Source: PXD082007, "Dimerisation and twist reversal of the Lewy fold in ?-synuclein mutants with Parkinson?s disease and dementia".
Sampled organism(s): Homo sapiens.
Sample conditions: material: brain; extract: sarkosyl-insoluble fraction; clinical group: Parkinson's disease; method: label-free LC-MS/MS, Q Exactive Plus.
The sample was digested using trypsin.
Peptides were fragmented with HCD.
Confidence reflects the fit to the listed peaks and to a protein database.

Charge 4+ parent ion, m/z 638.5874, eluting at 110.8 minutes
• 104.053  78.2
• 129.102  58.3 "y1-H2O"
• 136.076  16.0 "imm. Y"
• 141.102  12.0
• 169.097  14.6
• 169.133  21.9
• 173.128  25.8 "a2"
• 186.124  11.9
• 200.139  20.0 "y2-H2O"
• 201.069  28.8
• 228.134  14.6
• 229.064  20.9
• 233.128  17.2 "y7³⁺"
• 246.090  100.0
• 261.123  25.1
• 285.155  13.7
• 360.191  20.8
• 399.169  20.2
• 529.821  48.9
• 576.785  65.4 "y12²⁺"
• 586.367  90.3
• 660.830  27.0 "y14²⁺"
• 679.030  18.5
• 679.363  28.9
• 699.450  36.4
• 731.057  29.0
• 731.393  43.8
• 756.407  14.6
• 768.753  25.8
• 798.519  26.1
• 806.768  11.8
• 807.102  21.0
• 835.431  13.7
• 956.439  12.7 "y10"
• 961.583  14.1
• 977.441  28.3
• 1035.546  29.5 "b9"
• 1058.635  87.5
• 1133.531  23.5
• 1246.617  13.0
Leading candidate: SIYTRSVIDPVPAPVGDSHVDGAAK - 0.60 / another sequence or form - 0.40